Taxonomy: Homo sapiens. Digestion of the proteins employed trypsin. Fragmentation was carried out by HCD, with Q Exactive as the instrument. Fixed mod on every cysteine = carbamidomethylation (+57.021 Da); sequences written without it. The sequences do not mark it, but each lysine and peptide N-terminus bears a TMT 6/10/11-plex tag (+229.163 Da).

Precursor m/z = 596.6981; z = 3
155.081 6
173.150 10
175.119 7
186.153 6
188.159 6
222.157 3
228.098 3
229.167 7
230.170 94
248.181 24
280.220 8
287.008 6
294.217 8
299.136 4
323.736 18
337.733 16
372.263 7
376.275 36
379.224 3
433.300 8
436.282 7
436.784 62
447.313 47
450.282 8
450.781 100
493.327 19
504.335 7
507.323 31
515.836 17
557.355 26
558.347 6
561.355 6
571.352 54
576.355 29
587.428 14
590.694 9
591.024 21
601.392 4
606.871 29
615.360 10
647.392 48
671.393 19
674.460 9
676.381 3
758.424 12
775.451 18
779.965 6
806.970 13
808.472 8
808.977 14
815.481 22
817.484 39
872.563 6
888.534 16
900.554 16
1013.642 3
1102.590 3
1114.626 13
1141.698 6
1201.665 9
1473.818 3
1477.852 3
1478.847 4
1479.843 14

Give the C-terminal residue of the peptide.
Lysine (K).

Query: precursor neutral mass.
From (m/z − 1.00728) × 3 we get 1787.072 Da.

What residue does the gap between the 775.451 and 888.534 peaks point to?
gap=113.083; residue=leucine or isoleucine (L/I); residue mass=113.084

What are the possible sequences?
KSPELQAEAK (near certain)

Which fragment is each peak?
{"376.275": "y1+", "447.313": "y2+", "576.355": "y3+", "647.392": "y4+", "775.451": "y5+", "888.534": "y6+", "1114.626": "y8+", "1201.665": "y9+", "587.428": "b1+", "294.217": "b1++", "674.460": "b2+", "337.733": "b2++", "900.554": "b4+", "450.781": "b4++", "1013.642": "b5+", "507.323": "b5++", "1141.698": "b6+", "571.352": "b6++", "606.871": "b7++", "671.393": "b8++", "558.347": "y3-H2O+", "758.424": "y5-NH3+", "379.224": "y5-H2O++", "872.563": "a4+", "590.694": "parent-H2O+++", "591.024": "parent-NH3+++", "230.170": "cleaved tag"}